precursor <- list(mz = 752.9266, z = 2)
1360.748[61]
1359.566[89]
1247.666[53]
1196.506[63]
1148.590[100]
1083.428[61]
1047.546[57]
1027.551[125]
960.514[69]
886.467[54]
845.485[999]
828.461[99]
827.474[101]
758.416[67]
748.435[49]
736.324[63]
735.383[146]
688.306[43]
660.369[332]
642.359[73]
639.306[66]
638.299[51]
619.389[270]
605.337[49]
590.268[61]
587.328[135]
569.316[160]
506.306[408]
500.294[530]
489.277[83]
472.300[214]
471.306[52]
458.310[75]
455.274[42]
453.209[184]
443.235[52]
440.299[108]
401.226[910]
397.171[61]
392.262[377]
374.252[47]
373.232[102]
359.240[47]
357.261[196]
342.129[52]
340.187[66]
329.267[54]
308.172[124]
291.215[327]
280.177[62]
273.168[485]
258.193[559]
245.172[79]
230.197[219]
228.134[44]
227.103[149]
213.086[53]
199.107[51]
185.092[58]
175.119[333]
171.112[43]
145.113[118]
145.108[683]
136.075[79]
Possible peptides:
#1 [iTRAQ4plex]-LVTSDPEINTK[iTRAQ4plex]: very high
Mass error: -0.1 ppm | Share of listed intensity explained: 55% | Backbone bonds with an ion: 10 of 10 | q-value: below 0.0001 | Protein: Nuclear migration protein nudC (Nudc, O35685) | Residues: 258-268 | Organism: Mus musculus | Neutral mass: 1503.839 Da
Annotated peaks:
1360.748[61] = ?
1359.566[89] = ?
1247.666[53] = y10
1196.506[63] = ?
1148.590[100] = y9
1083.428[61] = ?
1047.546[57] = y8
1027.551[125] = ?
960.514[69] = y7
886.467[54] = b7
845.485[999] = y6
828.461[99] = y6-NH3
827.474[101] = y6-H2O
758.416[67] = ?
748.435[49] = y5
736.324[63] = ?
735.383[146] = ?
688.306[43] = ?
660.369[332] = b5
642.359[73] = b5-H2O
639.306[66] = ?
638.299[51] = ?
619.389[270] = y4
605.337[49] = ?
590.268[61] = ?
587.328[135] = ?
569.316[160] = ?
506.306[408] = y3
500.294[530] = ?
489.277[83] = y3-NH3
472.300[214] = ?
471.306[52] = ?
458.310[75] = b3
455.274[42] = ?
453.209[184] = ?
443.235[52] = ?
440.299[108] = b3-H2O
401.226[910] = ?
397.171[61] = ?
392.262[377] = y2
374.252[47] = y2-H2O
373.232[102] = ?
359.240[47] = ?
357.261[196] = b2
342.129[52] = int(DPE)
340.187[66] = int(PEI)
329.267[54] = a2
308.172[124] = ?
291.215[327] = y1
280.177[62] = ?
273.168[485] = ?
258.193[559] = b1
245.172[79] = ?
230.197[219] = a1
228.134[44] = int(IN)
227.103[149] = int(PE)
213.086[53] = int(DP)
199.107[51] = int(PE-CO)
185.092[58] = int(DP-CO)
175.119[333] = ?
171.112[43] = ?
145.113[118] = ?
145.108[683] = intact tag
136.075[79] = ?

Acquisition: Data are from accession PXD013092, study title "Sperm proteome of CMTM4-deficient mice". Sample origin: Mus musculus. The sample: material: sperm; itraq mix: Cmtm4 knockout and wild type. Proteolytic enzyme: trypsin. Instrument = Q Exactive.